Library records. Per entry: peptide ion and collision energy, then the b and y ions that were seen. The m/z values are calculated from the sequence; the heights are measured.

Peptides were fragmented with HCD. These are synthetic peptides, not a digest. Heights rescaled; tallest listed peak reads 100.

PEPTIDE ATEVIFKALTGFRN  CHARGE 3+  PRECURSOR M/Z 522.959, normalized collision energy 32
173.092  48 = b2
289.162  5 = y2
297.653  7 = y5^2
302.135  21 = b3
401.203  13 = b4
436.230  9 = y3
453.761  47 = y8^2
493.252  63 = y4
514.287  5 = b5
527.296  55 = y9^2
583.838  45 = y10^2
594.299  93 = y5
633.372  70 = y11^2
661.356  4 = b6
697.893  68 = y12^2
707.383  54 = y6
748.417  14 = y13^2
778.421  100 = y7
789.451  5 = b7
860.488  11 = b8
906.516  37 = y8
1053.584  34 = y9
1166.668  3 = y10

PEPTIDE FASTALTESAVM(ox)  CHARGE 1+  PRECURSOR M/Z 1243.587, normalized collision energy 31
166.053  76 = y1
219.113  19 = b2
265.122  100 = y2
306.145  19 = b3
336.159  29 = y3
407.193  13 = b4
423.191  34 = y4
478.230  59 = b5
591.314  42 = b6
653.281  25 = y6
692.361  30 = b7
766.365  10 = y7
821.404  29 = b8
908.436  17 = b9
979.473  14 = b10
1078.542  11 = b11

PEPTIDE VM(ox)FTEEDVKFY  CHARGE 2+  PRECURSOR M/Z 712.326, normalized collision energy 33
182.081  14 = y1
247.111  100 = b2
329.150  46 = y2
394.180  21 = b3
457.245  71 = y3
495.227  8 = b4
556.313  17 = y4
589.274  1 = y9^2
624.270  4 = b5
662.792  2 = y10^2
671.340  9 = y5
753.312  2 = b6
800.383  11 = y6
868.339  16 = b7
929.425  13 = y7
967.408  5 = b8
1030.473  22 = y8
1177.541  44 = y9
1242.571  2 = b10
1324.577  3 = y10

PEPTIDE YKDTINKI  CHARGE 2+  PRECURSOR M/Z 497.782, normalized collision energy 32
132.102  16 = y1
260.197  29 = y2
292.166  34 = b2
374.240  27 = y3
407.193  16 = b3
416.250  41 = y7^2
588.372  19 = y5
621.324  18 = b5
703.398  100 = y6
735.367  13 = b6
831.493  23 = y7
863.462  13 = b7